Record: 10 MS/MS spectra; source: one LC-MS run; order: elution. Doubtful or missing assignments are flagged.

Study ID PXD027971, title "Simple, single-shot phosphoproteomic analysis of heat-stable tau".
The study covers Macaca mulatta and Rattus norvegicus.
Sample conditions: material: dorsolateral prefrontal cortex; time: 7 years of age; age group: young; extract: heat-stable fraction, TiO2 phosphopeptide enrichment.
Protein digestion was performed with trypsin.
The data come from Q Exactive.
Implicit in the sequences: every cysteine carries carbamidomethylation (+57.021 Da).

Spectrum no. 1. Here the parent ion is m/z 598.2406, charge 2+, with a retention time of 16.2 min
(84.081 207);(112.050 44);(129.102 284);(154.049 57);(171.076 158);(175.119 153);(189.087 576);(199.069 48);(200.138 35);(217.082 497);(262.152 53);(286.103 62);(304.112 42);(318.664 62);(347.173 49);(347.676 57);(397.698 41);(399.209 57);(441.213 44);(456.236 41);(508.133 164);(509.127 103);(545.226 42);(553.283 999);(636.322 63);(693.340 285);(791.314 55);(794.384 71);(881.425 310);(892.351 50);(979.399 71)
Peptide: SESTGT[Phospho]PGHSR - near certain
PTMs: phosphorylation on T6; Order taken from the database: S1-E2, G5-T6
Ion assignments: 175.119 y1, 189.087 a2, 199.069 b2-H2O, 217.082 b2, 262.152 y2, 286.103 b3-H2O, 304.112 b3, 318.664 y6-H3PO4^2, 347.173 y7-H3PO4^2, 397.698 y8-H3PO4^2, 399.209 y3, 441.213 y9-H3PO4^2, 456.236 y4, 545.226 b6-H3PO4, 553.283 y5, 636.322 y6-H3PO4, 693.340 y7-H3PO4, 791.314 y7, 794.384 y8-H3PO4, 881.425 y9-H3PO4, 892.351 y8, 979.399 y9

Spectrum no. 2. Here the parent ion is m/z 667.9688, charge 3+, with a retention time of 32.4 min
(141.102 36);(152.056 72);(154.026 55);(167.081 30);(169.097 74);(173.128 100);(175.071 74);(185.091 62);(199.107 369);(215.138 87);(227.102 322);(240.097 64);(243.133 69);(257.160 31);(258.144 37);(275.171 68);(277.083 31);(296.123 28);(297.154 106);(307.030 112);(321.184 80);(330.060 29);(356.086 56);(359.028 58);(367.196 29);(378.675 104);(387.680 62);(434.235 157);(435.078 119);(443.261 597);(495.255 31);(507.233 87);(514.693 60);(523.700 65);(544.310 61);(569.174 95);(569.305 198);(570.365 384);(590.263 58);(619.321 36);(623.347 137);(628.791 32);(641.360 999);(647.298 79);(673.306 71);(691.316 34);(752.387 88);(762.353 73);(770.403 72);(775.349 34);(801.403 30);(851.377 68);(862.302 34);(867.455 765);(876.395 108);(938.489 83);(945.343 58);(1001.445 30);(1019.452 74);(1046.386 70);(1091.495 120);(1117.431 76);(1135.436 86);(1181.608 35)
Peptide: SST[Phospho]PSHGQTTAPEPTPAQK - likely; SSTPS[Phospho]HGQTTAPEPTPAQK - long shot; SS[Phospho]TPSHGQTTAPEPTPAQK - long shot
Localization is not certain.
Ion assignments, taking the likeliest candidate: 141.102 internal AP-CO, 167.081 internal PS-H2O, 169.097 internal AP, 175.071 b2, 185.091 internal PS, 199.107 internal PT, 227.102 internal PE, 257.160 y2-H2O, 258.144 y2-NH3, 275.171 y2, 297.154 internal PAQ, 321.184 y6^2, 356.086 b3, 367.196 internal PTPA, 434.235 y8^2, 443.261 y4, 495.255 internal PTPAQ, 507.233 internal PSHGQ, 523.700 b10-H2O^2, 544.310 y5, 623.347 y6-H2O, 641.360 y6, 752.387 y7-H2O, 770.403 y7, 862.302 b8, 867.455 y8, 938.489 y9, 945.343 b9-H2O, 1001.445 precursor^2, 1046.386 b10-H2O, 1117.431 b11-H2O, 1135.436 b11

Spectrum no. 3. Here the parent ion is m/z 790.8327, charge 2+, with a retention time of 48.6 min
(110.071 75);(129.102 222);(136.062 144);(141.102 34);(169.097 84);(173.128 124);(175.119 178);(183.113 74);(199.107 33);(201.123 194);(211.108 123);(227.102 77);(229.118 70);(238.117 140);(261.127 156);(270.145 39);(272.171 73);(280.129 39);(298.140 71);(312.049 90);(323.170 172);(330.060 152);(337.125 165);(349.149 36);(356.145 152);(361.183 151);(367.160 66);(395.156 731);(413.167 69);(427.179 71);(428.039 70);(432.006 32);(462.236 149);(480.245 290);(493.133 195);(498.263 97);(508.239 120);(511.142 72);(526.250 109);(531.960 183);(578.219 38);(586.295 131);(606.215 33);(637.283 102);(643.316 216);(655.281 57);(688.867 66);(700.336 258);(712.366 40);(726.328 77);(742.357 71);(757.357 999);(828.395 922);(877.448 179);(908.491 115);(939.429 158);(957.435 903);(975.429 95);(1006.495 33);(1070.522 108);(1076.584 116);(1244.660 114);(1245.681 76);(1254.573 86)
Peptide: EVS[Phospho]DIEAGGGPQGER - near certain
PTMs: phosphorylation on S3; Order taken from the database: E1-V2, S3-D4, P11-Q12, G13-E14
Ion assignments: 175.119 y1, 201.123 a2, 211.108 b2-H2O, 229.118 b2, 298.140 b3-H3PO4, 361.183 y3, 413.167 b4-H3PO4, 493.133 b4-H2O, 511.142 b4, 526.250 b5-H3PO4, 586.295 y5, 606.215 b5-H2O, 643.316 y6, 700.336 y7, 726.328 b7-H3PO4, 757.357 y8, 828.395 y9, 939.429 y10-H2O, 957.435 y10, 1070.522 y11, 1254.573 y13-H3PO4

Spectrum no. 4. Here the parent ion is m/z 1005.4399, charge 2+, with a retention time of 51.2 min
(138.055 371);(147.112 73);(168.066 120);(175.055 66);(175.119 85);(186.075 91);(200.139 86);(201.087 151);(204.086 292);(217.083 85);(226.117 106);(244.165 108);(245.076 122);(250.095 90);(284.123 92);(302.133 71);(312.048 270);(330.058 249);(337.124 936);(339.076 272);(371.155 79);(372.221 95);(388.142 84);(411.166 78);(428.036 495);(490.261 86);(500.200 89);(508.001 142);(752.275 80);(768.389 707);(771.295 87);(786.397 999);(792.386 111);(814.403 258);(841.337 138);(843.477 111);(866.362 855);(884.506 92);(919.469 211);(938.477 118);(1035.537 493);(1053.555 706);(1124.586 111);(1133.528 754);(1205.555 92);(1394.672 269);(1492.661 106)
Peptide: AETSEGSGSAPAVPEASAS[Phospho]PK - likely; AETSEGSGSAPAVPEAS[Phospho]ASPK - long shot
Localization is not certain.
Ion assignments, taking the likeliest candidate: 147.112 y1, 201.087 b2, 244.165 y2, 284.123 b3-H2O, 302.133 b3, 371.155 b4-H2O, 411.166 y3, 500.200 b5-H2O, 752.275 y7-NH3, 768.389 y8-H3PO4, 866.362 y8, 1035.537 y11-H3PO4, 1133.528 y11, 1394.672 y16-H3PO4, 1492.661 y16

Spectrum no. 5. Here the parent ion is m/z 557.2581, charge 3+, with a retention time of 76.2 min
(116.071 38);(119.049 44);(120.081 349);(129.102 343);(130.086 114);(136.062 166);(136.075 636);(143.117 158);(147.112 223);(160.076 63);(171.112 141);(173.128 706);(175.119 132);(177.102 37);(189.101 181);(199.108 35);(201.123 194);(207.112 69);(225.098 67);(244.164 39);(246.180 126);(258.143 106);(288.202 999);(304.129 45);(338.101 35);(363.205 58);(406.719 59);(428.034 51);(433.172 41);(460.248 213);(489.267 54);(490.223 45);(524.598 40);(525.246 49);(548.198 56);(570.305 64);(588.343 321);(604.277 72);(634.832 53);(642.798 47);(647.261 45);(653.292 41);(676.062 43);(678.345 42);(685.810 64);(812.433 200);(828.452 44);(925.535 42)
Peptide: S[Phospho]FSEDVISHKGDLR - very likely
PTMs: phosphorylation on S1; Order taken from the database: S1-F2, D5-I7, G11-D12
Ion assignments: 120.081 F immonium, 173.128 internal IS-CO, 175.119 y1, 201.123 internal IS, 225.098 internal SH, 288.202 y2, 304.129 b3-H3PO4, 363.205 y6^2, 406.719 y7^2, 433.172 b4-H3PO4, 460.248 y4, 524.598 precursor-H3PO4^3, 548.198 b5-H3PO4, 570.305 y10^2, 588.343 y5, 634.832 y11^2, 642.798 b12-H3PO4^2, 647.261 b6-H3PO4, 678.345 y12^2, 812.433 y7

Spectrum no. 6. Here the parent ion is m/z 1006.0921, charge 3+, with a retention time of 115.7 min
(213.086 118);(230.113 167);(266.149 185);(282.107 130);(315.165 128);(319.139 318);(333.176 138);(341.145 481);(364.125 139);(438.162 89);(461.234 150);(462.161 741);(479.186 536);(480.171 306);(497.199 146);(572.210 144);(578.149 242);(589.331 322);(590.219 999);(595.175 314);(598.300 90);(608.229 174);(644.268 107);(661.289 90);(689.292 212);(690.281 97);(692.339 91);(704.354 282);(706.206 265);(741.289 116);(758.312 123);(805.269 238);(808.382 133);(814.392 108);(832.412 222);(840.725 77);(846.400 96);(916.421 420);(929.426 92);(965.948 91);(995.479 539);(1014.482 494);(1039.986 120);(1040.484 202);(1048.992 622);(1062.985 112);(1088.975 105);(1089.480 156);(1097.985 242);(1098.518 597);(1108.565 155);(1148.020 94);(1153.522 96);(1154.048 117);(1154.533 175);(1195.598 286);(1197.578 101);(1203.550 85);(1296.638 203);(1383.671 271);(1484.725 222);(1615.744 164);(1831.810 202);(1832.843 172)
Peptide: QSS[Phospho]PDQVS[Phospho]PVSEMTSTSLYQDKQEGK - likely; QS[Phospho]SPDQVS[Phospho]PVSEMTSTSLYQDKQEGK - long shot
Localization is not certain.
Ion assignments, taking the likeliest candidate: 213.086 internal PD, 315.165 y3-H2O, 333.176 y3, 341.145 internal PDQ, 364.125 internal VS[Phospho]P, 461.234 y4, 497.199 b5-H3PO4, 578.149 b5-NH3, 589.331 y5, 595.175 b5, 598.300 y10^2, 692.339 y12^2, 704.354 y6, 706.206 b6-NH3, 805.269 b7-NH3, 808.382 y14^2, 832.412 y7, 916.421 y16^2, 965.948 y17^2, 995.479 y8, 1014.482 y18^2, 1048.992 y19-H3PO4^2, 1088.975 y19-H2O^2, 1089.480 y19-H2O^2+i, 1097.985 y19^2, 1098.518 y20-H3PO4^2, 1108.565 y9, 1195.598 y10, 1296.638 y11, 1383.671 y12, 1484.725 y13, 1615.744 y14

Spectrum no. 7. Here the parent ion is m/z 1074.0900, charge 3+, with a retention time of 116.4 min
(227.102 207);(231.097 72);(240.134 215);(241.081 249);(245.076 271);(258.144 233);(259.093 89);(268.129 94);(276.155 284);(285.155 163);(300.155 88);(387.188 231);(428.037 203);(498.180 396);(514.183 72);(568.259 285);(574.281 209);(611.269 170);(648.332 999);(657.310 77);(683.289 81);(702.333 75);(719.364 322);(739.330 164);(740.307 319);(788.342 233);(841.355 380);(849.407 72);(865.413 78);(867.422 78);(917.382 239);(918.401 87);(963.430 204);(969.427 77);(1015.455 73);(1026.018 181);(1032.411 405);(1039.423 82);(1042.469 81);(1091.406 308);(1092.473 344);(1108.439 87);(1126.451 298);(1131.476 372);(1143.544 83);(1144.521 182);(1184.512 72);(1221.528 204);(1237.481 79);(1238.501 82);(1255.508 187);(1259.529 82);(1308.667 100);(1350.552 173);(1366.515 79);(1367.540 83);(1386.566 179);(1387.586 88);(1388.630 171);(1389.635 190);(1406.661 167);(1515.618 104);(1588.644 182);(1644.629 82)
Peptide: [Gln->pyro-Glu]-QREM[Oxidation]LMEDVGS[Phospho]EEEQEEEDEAPFQEK - likely; [Gln->pyro-Glu]-QREMLM[Oxidation]EDVGS[Phospho]EEEQEEEDEAPFQEK - long shot
Localization is not certain.
Ion assignments, taking the likeliest candidate: 231.097 internal EE-CO, 241.081 internal EE-H2O, 245.076 internal ED, 258.144 y2-H2O, 259.093 internal EE, 276.155 y2, 387.188 y3-NH3, 611.269 y10^2, 648.332 y5, 657.310 b5, 702.333 y6-NH3, 719.364 y6, 788.342 b6, 917.382 b7, 963.430 y8, 1032.411 b8, 1092.473 y9, 1131.476 b9, 1221.528 y10, 1350.552 y11, 1386.566 b12-H3PO4, 1515.618 b13-H3PO4, 1644.629 b14-H3PO4

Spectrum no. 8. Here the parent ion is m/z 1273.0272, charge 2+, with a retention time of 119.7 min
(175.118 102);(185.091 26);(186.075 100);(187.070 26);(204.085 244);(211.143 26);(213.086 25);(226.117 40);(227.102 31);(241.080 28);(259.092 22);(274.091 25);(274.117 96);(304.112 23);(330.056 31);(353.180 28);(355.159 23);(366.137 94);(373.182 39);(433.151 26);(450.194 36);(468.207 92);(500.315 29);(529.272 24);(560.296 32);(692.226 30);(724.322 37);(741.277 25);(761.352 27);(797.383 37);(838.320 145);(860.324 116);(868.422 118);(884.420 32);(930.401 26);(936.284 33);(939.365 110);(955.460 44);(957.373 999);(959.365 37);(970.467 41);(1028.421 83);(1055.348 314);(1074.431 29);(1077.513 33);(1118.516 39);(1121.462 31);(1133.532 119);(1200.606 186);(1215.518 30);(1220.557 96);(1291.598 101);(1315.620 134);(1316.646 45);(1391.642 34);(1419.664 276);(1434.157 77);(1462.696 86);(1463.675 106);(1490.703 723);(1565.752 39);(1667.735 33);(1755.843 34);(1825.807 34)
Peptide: SWVYSPLHYSAQAPPASDGES[Phospho]DT - toss-up; SWVYSPLHYSAQAPPAS[Phospho]DGESDT - toss-up; SWVYSPLHYSAQAPPASDGESDT[Phospho] - long shot
Localization is not certain.
Ion assignments, taking the likeliest candidate: 185.091 internal SP, 187.070 internal GE, 211.143 internal PL, 274.117 b2, 304.112 y3-H3PO4, 353.180 internal PPAS, 373.182 b3, 433.151 y4-H3PO4, 450.194 internal YSAQ, 468.207 internal PPASD, 692.226 y7-H3PO4, 860.324 y9-H3PO4, 957.373 y10-H3PO4, 970.467 b8, 1028.421 y11-H3PO4, 1055.348 y10, 1133.532 b9, 1220.557 b10, 1291.598 b11, 1419.664 b12, 1462.696 a13, 1490.703 b13, 1755.843 b16, 1825.807 b17-NH3

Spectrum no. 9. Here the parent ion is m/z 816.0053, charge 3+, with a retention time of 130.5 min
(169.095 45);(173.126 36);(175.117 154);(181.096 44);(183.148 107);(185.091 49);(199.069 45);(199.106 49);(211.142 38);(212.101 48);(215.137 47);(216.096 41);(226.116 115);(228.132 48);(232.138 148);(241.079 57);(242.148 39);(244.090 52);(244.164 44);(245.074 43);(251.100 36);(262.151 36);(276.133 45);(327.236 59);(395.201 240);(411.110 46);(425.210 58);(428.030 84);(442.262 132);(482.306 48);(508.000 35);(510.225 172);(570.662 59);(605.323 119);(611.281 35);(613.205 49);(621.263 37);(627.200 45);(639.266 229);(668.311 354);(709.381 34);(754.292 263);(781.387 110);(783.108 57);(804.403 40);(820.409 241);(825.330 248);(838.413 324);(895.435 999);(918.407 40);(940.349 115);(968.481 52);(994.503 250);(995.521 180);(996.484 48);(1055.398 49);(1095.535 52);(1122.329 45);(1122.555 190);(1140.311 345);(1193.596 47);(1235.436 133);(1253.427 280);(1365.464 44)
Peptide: MESHS[Phospho]EDEDLAGAVGGLGWYSR - toss-up; MES[Phospho]HSEDEDLAGAVGGLGWYSR - toss-up
Localization is not certain.
Ion assignments, taking the likeliest candidate: 175.117 y1, 228.132 internal GAV, 242.148 internal LAG, 245.074 internal ED, 251.100 internal YS, 262.151 y2, 425.210 y3, 570.662 b9^2, 611.281 y4, 627.200 b10^2, 668.311 y5, 781.387 y6, 820.409 y7-H2O, 838.413 y7, 895.435 y8, 994.503 y9, 1122.555 y11, 1140.311 b9, 1193.596 y12

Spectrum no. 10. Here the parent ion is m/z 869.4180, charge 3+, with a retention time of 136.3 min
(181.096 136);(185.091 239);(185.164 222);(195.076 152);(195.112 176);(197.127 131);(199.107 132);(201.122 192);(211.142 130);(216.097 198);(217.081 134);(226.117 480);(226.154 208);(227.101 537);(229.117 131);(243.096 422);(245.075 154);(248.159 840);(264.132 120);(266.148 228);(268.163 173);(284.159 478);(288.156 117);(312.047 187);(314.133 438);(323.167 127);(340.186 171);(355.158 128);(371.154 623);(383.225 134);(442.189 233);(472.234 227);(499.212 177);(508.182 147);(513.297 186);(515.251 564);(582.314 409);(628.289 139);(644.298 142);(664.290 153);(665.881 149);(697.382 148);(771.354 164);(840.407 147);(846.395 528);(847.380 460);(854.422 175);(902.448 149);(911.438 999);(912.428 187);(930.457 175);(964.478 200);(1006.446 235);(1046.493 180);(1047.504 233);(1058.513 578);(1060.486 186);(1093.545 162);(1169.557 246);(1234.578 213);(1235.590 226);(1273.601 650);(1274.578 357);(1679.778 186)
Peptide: KLGDVS[Phospho]PTQIDVSQFGSFKEDTK - very likely
PTMs: phosphorylation on S6; Order taken from the database: K1-V5, S6-Q9, I10-D11, S13-Q14, S17-D21, T22-K23
Ion assignments: 199.107 b4-NH3^2, 248.159 y2, 340.186 b7-H3PO4^2, 513.297 b5, 582.314 b6-H3PO4, 628.289 y11-H2O^2, 854.422 y7, 911.438 y8, 1006.446 b9, 1058.513 y9, 1169.557 y10-NH3, 1234.578 b11, 1235.590 b11+i, 1273.601 y11